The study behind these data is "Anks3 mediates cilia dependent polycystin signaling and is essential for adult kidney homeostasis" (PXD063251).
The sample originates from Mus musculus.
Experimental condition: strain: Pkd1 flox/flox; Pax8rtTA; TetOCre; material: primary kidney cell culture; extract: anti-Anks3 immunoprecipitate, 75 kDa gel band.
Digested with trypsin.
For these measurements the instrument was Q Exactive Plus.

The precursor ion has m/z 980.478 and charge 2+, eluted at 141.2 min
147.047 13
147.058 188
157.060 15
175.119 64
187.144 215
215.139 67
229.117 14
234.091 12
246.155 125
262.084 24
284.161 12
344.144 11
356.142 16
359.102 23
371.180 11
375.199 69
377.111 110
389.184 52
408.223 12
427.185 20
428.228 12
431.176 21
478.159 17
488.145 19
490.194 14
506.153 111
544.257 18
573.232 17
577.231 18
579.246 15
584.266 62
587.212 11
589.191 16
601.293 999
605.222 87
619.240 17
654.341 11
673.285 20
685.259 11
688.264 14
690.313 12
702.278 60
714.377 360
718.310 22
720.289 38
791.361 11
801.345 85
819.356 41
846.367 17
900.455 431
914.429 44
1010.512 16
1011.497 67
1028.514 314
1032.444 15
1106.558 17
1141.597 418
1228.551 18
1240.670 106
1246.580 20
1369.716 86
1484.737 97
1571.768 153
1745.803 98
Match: TIC[+71.0371]SDEVLQWLPEEAR
Match probability: 90%
Modified residues: propionamide on C3; Elemental formula: C85H134N22O29S; Theoretical neutral mass: 1958.9408 Da; Intensity explained: 88%; Protein match: LLGL scribble cell polarity complex component 2 (Llgl2, Q3TJ91); Protein's organism: Mus musculus
Labelled peaks:
ion	m/z
y1	175.119
a2	187.144
b2	215.139
internal EV	229.117
internal C[+71.0371]S-CO	234.091
y2	246.155
internal C[+71.0371]S	262.084
internal DEV	344.144
internal PEE	356.142
internal C[+71.0371]SD-H2O	359.102
y3	375.199
internal C[+71.0371]SD	377.111
b3	389.184
internal PEEA	427.185
internal LQW	428.228
internal SDEV	431.176
internal IC[+71.0371]SD	490.194
internal C[+71.0371]SDE	506.153
b5-H2O	573.232
y5-NH3	584.266
y5	601.293
b6-H2O	702.278
y6	714.377
b6	720.289
a7	791.361
b7-H2O	801.345
b7	819.356
y7	900.455
b8-H2O	914.429
y8-H2O	1010.512
y8-NH3	1011.497
y8	1028.514
y9	1141.597
y10	1240.670
b10	1246.580
y11	1369.716
y12	1484.737
y13	1571.768
y14	1745.803